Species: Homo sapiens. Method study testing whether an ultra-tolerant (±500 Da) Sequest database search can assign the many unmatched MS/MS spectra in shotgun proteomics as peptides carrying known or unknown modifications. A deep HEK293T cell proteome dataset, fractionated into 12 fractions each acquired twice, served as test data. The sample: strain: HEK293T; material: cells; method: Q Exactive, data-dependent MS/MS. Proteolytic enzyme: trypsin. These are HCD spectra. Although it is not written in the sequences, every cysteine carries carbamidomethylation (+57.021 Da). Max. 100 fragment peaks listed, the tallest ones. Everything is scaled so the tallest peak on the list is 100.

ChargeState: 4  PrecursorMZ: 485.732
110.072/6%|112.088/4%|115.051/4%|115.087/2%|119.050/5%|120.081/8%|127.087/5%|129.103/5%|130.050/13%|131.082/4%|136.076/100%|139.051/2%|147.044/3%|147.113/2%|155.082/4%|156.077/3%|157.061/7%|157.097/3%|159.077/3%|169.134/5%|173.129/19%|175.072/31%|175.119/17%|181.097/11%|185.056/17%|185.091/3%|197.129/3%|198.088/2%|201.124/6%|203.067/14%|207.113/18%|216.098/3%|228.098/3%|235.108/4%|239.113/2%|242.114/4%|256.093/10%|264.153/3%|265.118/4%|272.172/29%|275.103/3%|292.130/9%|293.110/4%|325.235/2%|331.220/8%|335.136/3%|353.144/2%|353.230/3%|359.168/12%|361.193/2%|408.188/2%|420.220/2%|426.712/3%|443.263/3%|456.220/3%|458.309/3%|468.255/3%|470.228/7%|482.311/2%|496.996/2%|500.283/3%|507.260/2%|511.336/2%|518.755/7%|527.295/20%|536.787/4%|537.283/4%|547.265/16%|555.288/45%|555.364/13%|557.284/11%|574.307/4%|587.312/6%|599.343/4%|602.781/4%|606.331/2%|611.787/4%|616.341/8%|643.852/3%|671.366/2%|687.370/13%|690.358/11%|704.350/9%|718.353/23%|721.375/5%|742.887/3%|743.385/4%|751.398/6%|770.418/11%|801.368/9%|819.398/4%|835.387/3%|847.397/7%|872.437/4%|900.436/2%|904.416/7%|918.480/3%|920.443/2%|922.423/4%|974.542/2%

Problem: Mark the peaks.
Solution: {"175.119": "y1", "331.220": "y2", "574.307": "y5", "721.375": "y6", "361.193": "y6++", "426.712": "y7++", "470.228": "y8++", "518.755": "y9++", "547.265": "y10++", "611.787": "y11++", "203.067": "b2", "359.168": "b3", "456.220": "b4", "555.288": "b5", "718.353": "b6", "847.397": "b7", "904.416": "b8", "557.284": "y5-NH3", "704.350": "y6-NH3", "835.387": "y7-NH3", "922.423": "y8-NH3", "602.781": "y11-H2O++", "185.056": "b2-H2O", "537.283": "b5-H2O", "175.072": "a2", "527.295": "a5", "690.358": "a6", "819.398": "a7", "115.051": "GG internal", "127.087": "GP-CO internal", "155.082": "GP internal", "157.097": "PS-CO internal", "169.134": "PV-CO internal", "185.091": "PS internal", "197.129": "PV internal", "242.114": "GPS internal", "353.230": "RPV internal", "468.255": "DRPV internal", "112.088": "immonium R-NH3", "120.081": "immonium F", "136.076": "immonium Y"}

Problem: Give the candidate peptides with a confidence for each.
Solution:
1. SDRPVYEGPSMFGGERR, 99%

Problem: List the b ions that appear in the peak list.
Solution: b2, b3, b4, b5, b6, b7 and b8.